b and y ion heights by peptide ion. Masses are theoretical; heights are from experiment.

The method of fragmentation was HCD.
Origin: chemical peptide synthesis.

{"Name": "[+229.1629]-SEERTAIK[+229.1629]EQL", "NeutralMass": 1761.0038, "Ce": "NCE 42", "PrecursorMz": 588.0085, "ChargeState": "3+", "mz": [132.1019, 260.1605, 317.2022, 366.1979, 389.2031, 416.7217, 446.2448, 452.2403, 508.7823, 516.3185, 575.2874, 594.3691, 658.8904, 723.4117, 731.3885, 751.9326, 832.4362, 859.5450, 903.4733, 930.5822, 1016.5574, 1031.6299], "I": [12, 8, 37, 49, 2, 12, 100, 12, 12, 3, 59, 34, 59, 14, 6, 5, 6, 17, 6, 15, 13, 16], "ann": ["y1", "y2", "b1", "b4^2", "y3", "b5^2", "b2", "b6^2", "b7^2", "y7^2", "b3", "y8^2", "y9^2", "y10^2", "b4", "b9^2", "b5", "y5", "b6", "y6", "b7", "y7"]}

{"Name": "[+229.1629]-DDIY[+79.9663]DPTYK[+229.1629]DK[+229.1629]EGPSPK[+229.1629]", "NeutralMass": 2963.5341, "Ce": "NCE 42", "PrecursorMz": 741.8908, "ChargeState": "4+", "mz": [345.1971, 376.2757, 460.2241, 473.3285, 558.3448, 560.3605, 573.3082, 600.8713, 612.6993, 657.4133, 658.3847, 678.7328, 714.4348, 816.3378, 882.9103, 931.3647, 1017.5956, 1315.7622], "I": [38, 28, 92, 70, 3, 6, 24, 49, 11, 19, 11, 100, 42, 18, 7, 83, 5, 3], "ann": ["b1", "y1", "b2", "y2", "y9^3", "y3", "b3", "y7^2", "y10^3", "y4", "y8^2", "y12^3", "y5", "b4", "b10^2", "b5", "y12^2", "y8"]}

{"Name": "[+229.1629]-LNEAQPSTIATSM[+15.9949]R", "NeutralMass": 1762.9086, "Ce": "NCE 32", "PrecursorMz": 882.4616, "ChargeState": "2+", "mz": [175.1190, 343.2543, 457.2972, 586.3398, 657.3769, 785.4355, 979.4877, 1070.5680, 1183.6520], "I": [20, 40, 20, 50, 40, 100, 20, 10, 10], "ann": ["y1", "b1", "b2", "b3", "b4", "b5", "y9", "b8", "b9"]}

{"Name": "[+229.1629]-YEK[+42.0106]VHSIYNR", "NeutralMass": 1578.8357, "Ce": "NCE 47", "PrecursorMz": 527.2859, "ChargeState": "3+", "mz": [175.1190, 289.1619, 346.6945, 393.2336, 395.2037, 452.2252, 464.7581, 508.2741, 522.2761, 565.3093, 652.3413, 692.3817, 789.4002, 791.4501, 888.4686], "I": [58, 13, 3, 49, 5, 28, 10, 7, 95, 26, 80, 100, 25, 31, 8], "ann": ["y1", "y2", "b3^2", "b1", "y6^2", "y3", "b5^2", "b6^2", "b2", "y4", "y5", "b3", "y6", "b4", "y7"]}

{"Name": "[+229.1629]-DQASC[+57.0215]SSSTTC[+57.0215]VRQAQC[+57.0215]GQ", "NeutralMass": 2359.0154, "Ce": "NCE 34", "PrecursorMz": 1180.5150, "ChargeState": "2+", "mz": [147.0764, 345.1971, 364.1285, 473.2557, 544.2928, 631.3249, 791.3555, 835.3772, 847.3839, 878.3876, 934.9250, 946.4523, 965.4196, 998.9543, 1052.4517, 1078.9696, 1106.4830, 1107.4803, 1153.4993, 1207.5306, 1308.5784, 1395.6104, 1482.6423, 1513.6460, 1569.6744, 1729.7051, 1816.7371, 1887.7742], "I": [4, 100, 6, 28, 24, 14, 10, 12, 7, 6, 5, 6, 6, 18, 6, 11, 8, 14, 7, 9, 5, 7, 5, 4, 9, 7, 7, 5], "ann": ["y1", "b1", "y3", "b2", "b3", "b4", "b5", "b13^2", "y7", "b6", "b15^2", "y8", "b7", "b16^2", "b8", "b17^2", "y9", "b18^2", "b9", "y10", "y11", "y12", "y13", "b12", "y14", "y15", "y16", "y17"]}

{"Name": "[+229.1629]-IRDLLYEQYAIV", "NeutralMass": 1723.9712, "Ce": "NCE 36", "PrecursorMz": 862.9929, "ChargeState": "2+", "mz": [231.1703, 502.3105, 566.8318, 614.3823, 630.8611, 712.3928, 747.9113, 804.4534, 840.5505, 1003.6138, 1132.6564, 1260.7150, 1423.7783, 1494.8154], "I": [6, 6, 22, 6, 100, 66, 54, 4, 4, 4, 13, 16, 4, 7], "ann": ["y2", "b6^2", "b7^2", "b3", "b8^2", "b9^2", "b10^2", "b11^2", "b5", "b6", "b7", "b8", "b9", "b10"]}

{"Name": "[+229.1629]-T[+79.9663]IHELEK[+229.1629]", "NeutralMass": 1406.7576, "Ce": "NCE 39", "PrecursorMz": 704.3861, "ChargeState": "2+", "mz": [376.2757, 411.1842, 442.7556, 505.3183, 618.4024, 747.4450, 884.5039, 997.5880], "I": [100, 32, 32, 54, 93, 80, 77, 35], "ann": ["y1", "b1", "y5^2", "y2", "y3", "y4", "y5", "y6"]}